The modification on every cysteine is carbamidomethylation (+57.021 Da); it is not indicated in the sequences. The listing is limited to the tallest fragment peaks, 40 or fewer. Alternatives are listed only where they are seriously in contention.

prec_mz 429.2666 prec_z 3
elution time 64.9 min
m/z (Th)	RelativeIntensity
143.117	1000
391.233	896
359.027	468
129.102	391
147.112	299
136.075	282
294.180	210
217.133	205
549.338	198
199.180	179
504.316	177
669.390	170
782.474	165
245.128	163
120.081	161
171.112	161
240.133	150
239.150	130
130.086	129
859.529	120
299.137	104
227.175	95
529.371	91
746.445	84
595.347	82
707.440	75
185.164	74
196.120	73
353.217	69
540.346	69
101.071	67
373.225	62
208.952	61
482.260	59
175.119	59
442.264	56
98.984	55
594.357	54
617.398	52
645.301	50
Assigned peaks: 147.112 y1; 294.180 y2; 391.233 y3; 196.120 y3^2+; 504.316 y4; 617.398 y5; 746.445 y6; 859.529 y7; 171.112 b2; 540.346 b5; 669.390 b6; 782.474 b7; 129.102 y1-H2O; 130.086 y1-NH3; 373.225 y3-H2O; 549.338 y9-H2O^2+; 143.117 a2; 199.180 internal-II-CO; 217.133 internal-PF-CO; 227.175 internal-II; 245.128 internal-PF; 101.071 immonium Q; 120.081 immonium F
Possible identities: {"GLQKLEIIPFK": "99%"}
Monoisotopic mass: 1284.7806 Da
Share of listed intensity explained: 73%
Bond coverage: 8 of 10
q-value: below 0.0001
Protein match: Uncharacterized protein (100115439, A0A7M7M7Q0)
Protein positions: 612-622
Protein's organism: Nasonia vitripennis
Observed mass: 1284.778 Da
Residues whose order the peaks leave open: G1-L2, Q3-K4

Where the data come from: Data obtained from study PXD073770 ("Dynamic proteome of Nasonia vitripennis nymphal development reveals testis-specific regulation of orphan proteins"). Sampled organism(s): Nasonia vitripennis. The digesting enzyme was trypsin. Tandem mass spectra were obtained on Q Exactive HF.